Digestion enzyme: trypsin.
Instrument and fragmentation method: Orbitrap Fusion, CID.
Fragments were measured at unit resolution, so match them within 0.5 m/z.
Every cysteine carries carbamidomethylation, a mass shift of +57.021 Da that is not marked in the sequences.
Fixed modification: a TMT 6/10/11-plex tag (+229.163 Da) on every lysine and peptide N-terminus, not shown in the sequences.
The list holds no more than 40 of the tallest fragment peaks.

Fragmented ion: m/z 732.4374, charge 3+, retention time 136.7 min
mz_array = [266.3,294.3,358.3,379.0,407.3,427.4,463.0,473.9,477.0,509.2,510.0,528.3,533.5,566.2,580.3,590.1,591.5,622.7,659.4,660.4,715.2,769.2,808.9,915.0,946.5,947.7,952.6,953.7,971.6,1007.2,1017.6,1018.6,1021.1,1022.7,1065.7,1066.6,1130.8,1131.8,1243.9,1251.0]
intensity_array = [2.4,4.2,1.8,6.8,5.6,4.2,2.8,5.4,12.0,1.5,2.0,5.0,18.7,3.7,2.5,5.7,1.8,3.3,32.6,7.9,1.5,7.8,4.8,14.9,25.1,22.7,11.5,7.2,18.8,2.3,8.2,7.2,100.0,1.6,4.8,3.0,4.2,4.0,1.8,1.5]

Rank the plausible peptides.
QVAMPPVLLAPIRPDIVH
Confidence in the match: confident

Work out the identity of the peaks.
580.3 -> y(5), 946.5 -> y(8), 473.9 -> y(8)++, 1017.6 -> y(9), 1130.8 -> y(10), 622.7 -> y(11)++, 769.2 -> y(14)++, 358.3 -> b(1), 528.3 -> b(3), 659.4 -> b(4), 952.6 -> b(7), 477.0 -> b(7)++, 1065.7 -> b(8), 533.5 -> b(8)++, 590.1 -> b(9)++, 915.0 -> b(15)++, 971.6 -> b(16)++, 1021.1 -> b(17)++, 660.4 -> b(4) iso1, 953.7 -> b(7) iso1, 1066.6 -> b(8) iso1

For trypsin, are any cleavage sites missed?
Count: 0.

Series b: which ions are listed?
b1, b3, b4, b7, b8, b9, b15, b16 and b17.

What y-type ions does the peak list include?
y5, y8, y9, y10, y11 and y14.